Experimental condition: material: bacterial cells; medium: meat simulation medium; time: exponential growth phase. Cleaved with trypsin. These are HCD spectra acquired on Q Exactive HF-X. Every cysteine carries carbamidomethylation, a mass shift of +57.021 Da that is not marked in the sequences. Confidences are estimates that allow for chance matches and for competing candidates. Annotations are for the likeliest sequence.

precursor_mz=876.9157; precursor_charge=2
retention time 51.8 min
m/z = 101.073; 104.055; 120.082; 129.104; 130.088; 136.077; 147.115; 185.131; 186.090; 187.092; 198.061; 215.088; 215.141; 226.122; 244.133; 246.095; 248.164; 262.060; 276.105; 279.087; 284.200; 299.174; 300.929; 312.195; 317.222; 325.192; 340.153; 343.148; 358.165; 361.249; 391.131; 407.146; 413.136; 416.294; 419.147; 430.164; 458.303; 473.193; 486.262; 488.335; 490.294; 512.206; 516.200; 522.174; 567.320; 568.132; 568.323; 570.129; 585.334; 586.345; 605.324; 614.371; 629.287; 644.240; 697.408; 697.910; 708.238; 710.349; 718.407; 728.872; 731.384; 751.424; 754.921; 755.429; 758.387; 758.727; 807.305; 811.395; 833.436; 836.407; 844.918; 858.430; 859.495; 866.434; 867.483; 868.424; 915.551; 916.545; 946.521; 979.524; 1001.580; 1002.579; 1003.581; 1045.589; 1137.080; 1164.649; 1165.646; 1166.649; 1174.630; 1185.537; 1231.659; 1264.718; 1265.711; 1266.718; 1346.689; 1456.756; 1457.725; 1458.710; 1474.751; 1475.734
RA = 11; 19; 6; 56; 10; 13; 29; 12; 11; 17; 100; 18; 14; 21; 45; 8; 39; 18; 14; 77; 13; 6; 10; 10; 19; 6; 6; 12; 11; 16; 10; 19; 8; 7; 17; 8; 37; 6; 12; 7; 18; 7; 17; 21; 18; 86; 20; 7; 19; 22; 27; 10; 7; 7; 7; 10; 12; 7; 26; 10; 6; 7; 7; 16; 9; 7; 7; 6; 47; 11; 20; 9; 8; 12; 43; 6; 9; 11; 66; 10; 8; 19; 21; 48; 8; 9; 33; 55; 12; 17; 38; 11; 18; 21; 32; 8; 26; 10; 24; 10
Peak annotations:
* 101.073 = immonium Q
* 104.055 = immonium M
* 129.104 = y1-H2O
* 130.088 = y1-NH3
* 147.115 = y1
* 215.088 = b2-CH4SO
* 248.164 = y2
* 279.087 = b2
* 340.153 = IDE-H2O internal
* 343.148 = b3-CH4SO
* 358.165 = IDE internal
* 361.249 = y3
* 391.131 = M(ox)QD internal
* 407.146 = b3
* 430.164 = QDGE internal
* 473.193 = DIDE internal
* 490.294 = y4
* 522.174 = b4
* 605.324 = y5
* 644.240 = b6-CH4SO
* 708.238 = b6
* 718.407 = y6
* 728.872 = y13-H2O²⁺
* 807.305 = b7
* 811.395 = y14²⁺
* 833.436 = y7
* 844.918 = precursor-CH4SO²⁺
* 946.521 = y8
* 1045.589 = y9
* 1174.630 = y10
* 1231.659 = y11
* 1346.689 = y12
* 1457.725 = y13-NH3
* 1474.751 = y13
Proposed peptide: MM(ox)QDGEVLDIDEITK [almost certain]
PTMs: oxidation on M2
Elemental formula: C72H121N17O29S2
Calculated mass: 1751.7958 Da
Error: +12.0 ppm
Bond coverage: 14 of 14
Species: Carnobacterium divergens